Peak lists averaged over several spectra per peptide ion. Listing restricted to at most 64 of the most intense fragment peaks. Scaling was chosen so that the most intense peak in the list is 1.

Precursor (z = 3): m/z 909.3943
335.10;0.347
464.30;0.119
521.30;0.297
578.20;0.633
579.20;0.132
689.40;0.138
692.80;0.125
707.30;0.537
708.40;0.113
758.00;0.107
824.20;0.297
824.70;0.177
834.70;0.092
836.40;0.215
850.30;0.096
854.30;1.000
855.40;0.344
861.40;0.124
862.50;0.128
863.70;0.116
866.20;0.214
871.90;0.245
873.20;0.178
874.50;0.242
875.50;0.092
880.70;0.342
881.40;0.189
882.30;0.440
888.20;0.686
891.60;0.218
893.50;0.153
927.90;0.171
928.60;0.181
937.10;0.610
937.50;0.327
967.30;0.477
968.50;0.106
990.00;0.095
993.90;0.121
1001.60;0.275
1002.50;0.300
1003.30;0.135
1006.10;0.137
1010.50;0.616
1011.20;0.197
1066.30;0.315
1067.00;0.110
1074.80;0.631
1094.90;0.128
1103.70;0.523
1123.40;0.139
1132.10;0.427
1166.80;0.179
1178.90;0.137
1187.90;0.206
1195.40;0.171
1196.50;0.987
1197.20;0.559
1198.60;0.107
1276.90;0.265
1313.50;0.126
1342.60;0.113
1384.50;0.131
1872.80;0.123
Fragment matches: {"335.10": "y2", "464.30": "y3", "521.30": "y4", "578.20": "y5", "707.30": "y6", "854.30": "y7", "967.30": "y8", "1195.40": "y10", "1342.60": "y11", "862.50": "y14++", "874.50": "b7", "1313.50": "b10", "1384.50": "b11", "692.80": "b11++", "824.20": "b13++", "880.70": "b14++", "1872.80": "b15", "937.10": "b15++", "1010.50": "b16++", "1074.80": "b17++", "1103.70": "b18++", "1132.10": "b19++", "1196.50": "b20++", "1276.90": "b21++", "927.90": "b15-H2O++", "1001.60": "b16-H2O++", "579.20": "y5 isotope", "708.40": "y6 isotope", "855.40": "y7 isotope", "875.50": "b7 isotope"}
Best hit: HNTNFFIEYFAM(ox)DLIM(ox)EGGEC(cam)R
Match probability: 0.99
Lower-ranked matches: none close
Chemical formula: C119H172N30O38S3; Calculated monoisotopic mass: 2725.1611 Da; Share of listed intensity explained: 60%; Bond coverage: 14 of 21; Protein's organism: Schizosaccharomyces pombe; Residues whose order the peaks leave open: H1-I7, Y9-F10

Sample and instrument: In terms of species, the sample is from Schizosaccharomyces pombe. Which fragmentation method? CID. Expect fragment mass errors of up to 0.5 m/z.